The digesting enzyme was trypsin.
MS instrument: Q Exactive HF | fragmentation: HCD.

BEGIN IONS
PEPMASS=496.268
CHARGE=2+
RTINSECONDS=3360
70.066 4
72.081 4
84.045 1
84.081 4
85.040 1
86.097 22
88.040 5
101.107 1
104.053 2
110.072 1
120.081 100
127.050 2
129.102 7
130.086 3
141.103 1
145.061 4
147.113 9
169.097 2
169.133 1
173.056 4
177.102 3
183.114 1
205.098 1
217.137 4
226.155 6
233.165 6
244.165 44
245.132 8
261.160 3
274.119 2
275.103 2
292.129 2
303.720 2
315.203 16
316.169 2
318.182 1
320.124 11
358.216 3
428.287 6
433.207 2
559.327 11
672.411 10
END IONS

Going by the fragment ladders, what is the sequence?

The precursor at m/z 496.268, charge 2+, has a neutral mass of 990.521 Da.

The y series goes from the C-terminus, and its starting value is water plus a proton (19.018):
y1 147.113: +128.095 = K
y2 244.165: +97.052 = P
y3 315.203: +71.038 = A
y4 428.287: +113.084 = L/I
y5 559.327: +131.040 = M
y6 672.411: +113.084 = L/I
Subtract the last y ion from the whole peptide (MH+): 319.12 = a stretch of undetermined residues

The b ladder begins at 1.007 (a proton) and is read from the N-terminus:
b2 173.056: +172.049 = a gap that could be D + G
b3 320.124: +147.068 = F
b4 433.207: +113.083 = L/I

That gives [172.049 Da]FLMLAPK; these steps do not settle the rest. L stands for leucine or isoleucine, which have the same mass.

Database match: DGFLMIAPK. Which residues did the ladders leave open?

- DG: calculated 172.048, observed 172.049
The peptide's calculated mass is 990.521 Da.

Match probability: 99%
Fragment annotation:
| m/z | ion |
|---|---|
| 70.07 | Imm-P |
| 84.08 | Imm-K-NH3 |
| 86.10 | Imm-L/I |
| 88.04 | a1 |
| 101.11 | Imm-K |
| 104.05 | Imm-M |
| 120.08 | Imm-F |
| 129.10 | y1-H2O |
| 130.09 | y1-NH3 |
| 141.10 | int AP-CO |
| 145.06 | a2 |
| 147.11 | y1 |
| 169.10 | int AP |
| 173.06 | b2 |
| 177.10 | int GF-CO |
| 205.10 | int GF |
| 217.14 | int LM-CO |
| 226.16 | y2-H2O |
| 233.17 | int FL-CO |
| 244.17 | y2 |
| 245.13 | int LM |
| 261.16 | int FL |
| 292.13 | a3 |
| 315.20 | y3 |
| 316.17 | int MIA |
| 318.18 | int GFL |
| 320.12 | b3 |
| 358.22 | int LMI |
| 428.29 | y4 |
| 433.21 | b4 |
| 559.33 | y5 |
| 672.41 | y6 |